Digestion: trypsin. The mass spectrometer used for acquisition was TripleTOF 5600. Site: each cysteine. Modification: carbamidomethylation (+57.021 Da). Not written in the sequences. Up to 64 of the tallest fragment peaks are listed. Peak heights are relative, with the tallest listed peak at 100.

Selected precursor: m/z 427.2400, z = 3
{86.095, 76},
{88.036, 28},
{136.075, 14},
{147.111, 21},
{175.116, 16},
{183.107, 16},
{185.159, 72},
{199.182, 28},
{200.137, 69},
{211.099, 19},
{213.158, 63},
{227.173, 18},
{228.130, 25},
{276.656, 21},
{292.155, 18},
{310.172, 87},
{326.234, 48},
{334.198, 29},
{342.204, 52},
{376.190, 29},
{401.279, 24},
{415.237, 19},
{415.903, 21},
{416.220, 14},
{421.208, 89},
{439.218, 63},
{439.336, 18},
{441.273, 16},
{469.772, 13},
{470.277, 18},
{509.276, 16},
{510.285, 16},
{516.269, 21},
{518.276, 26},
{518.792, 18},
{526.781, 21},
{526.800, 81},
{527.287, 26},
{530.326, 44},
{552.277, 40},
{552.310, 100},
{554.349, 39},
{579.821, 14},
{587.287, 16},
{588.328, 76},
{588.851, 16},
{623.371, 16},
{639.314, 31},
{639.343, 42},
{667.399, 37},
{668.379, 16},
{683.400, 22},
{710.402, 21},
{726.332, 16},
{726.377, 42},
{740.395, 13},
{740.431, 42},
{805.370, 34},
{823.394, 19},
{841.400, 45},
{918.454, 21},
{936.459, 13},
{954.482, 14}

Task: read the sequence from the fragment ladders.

Precursor m/z 427.2400 at 3+ works out to 1278.698 Da neutral mass.

From a start of water plus a proton (19.018), the y ions read from the C-terminal end:
y1 147.111: +128.093 = K
y2 310.172: +163.061 = Y
y3 439.218: +129.046 = E
y4 552.310: +113.092 = L/I
y5 639.343: +87.033 = S
y6 726.377: +87.034 = S
y7 841.400: +115.023 = D
y8 954.482: +113.082 = L/I
The last y ion falls 325.22 short of MH+, which corresponds to a gap (residues unknown)

b ladder as read from the N-terminus, with a proton (1.007) as the base:
b2 213.158: +212.151 = a gap consistent with L/I + V
b4 439.336: +226.178 = a mass that would fit L/I + L/I
b5 554.349: +115.013 = D

The complement of y 954.482 lies 113.07 from b 213.158: L/I

So far the sequence reads [gap 212.151]LLDSSLEYK, with masses in place of the unread parts. I and L are not distinguished.

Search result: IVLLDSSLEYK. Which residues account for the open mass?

Gap 212.151 -> IV (212.152)
The peptide's calculated mass is 1278.707 Da.

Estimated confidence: very high, 99%
Peak identities: 147.11 -> y1, 310.17 -> y2, 439.22 -> y3, 552.31 -> y4, 276.66 -> y4 2+, 639.34 -> y5, 726.38 -> y6, 841.40 -> y7, 421.21 -> y7 2+, 954.48 -> y8, 213.16 -> b2, 439.34 -> b4, 554.35 -> b5, 823.39 -> y7-H2O, 936.46 -> y8-H2O, 623.37 -> b6-H2O, 710.40 -> b7-H2O, 342.20 -> int(LLD), 441.27 -> int(VLLD), 86.10 -> L/I immonium, 136.08 -> Y immonium